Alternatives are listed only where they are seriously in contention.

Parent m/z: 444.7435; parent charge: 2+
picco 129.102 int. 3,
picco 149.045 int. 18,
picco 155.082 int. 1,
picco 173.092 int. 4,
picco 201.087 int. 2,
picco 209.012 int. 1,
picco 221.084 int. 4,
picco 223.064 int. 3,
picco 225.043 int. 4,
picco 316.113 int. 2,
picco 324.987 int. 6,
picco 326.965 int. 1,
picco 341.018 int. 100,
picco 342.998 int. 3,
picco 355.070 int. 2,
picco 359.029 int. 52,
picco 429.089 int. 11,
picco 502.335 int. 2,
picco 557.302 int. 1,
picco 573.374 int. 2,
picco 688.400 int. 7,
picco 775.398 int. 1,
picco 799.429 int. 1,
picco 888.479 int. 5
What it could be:
- AEDAGGKKL | good, 90%
Modified residues: none | Share of listed intensity explained: 11% | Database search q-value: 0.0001 | Protein: [F-actin]-monooxygenase MICAL1 (MICAL1, Q8TDZ2) | Taxon: Homo sapiens | Residues the ladder does not order: A1-E2, G5-L9
Identified fragments: 173.092 = a(2)+, 201.087 = b(2)+, 316.113 = b(3)+, 502.335 = y(5)+, 573.374 = y(6)+, 688.400 = y(7)+, 799.429 = y(8)-H2O+, 888.479 = parent+

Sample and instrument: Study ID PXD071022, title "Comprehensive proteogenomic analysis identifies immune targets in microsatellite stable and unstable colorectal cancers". Organism of origin: Homo sapiens. Conditions of this sample: material: primary tumor tissue (sigmoid colon); clinical group: colon adenocarcinoma; extract: HLA class I peptides (W6/32 immunoprecipitation). These are peptides measured without any protease digest. Acquisition was done on Orbitrap Ascend.